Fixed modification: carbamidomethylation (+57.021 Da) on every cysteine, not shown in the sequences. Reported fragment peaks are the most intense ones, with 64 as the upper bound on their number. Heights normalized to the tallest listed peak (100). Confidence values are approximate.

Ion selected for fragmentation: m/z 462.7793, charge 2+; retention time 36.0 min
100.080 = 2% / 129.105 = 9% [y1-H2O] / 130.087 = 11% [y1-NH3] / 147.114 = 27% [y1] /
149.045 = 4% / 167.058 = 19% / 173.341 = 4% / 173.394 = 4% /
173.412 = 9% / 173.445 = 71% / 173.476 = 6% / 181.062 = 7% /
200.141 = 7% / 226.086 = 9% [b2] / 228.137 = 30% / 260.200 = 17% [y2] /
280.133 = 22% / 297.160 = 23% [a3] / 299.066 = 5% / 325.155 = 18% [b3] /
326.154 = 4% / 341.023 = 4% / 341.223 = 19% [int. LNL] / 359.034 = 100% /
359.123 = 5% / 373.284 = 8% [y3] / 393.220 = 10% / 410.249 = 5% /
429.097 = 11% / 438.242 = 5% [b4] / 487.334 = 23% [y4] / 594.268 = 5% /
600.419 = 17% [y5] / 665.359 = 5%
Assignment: [Gln->pyro-Glu]-QNVLNLIK - 99%
PTMs: cyclisation to pyroglutamate on the N-terminus | Formula: C42H73N11O12 | Monoisotopic mass: 923.5440 Da | Mass error: +0.0 ppm | Species: Fusobacterium nucleatum | Residues whose order the peaks leave open: Q1-N2

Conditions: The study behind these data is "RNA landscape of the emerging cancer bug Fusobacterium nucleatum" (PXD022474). The sample was prepared from Fusobacterium nucleatum subsp. nucleatum ATCC 23726. Proteolytic enzyme: trypsin. Instrument and fragmentation method: Orbitrap Fusion, HCD.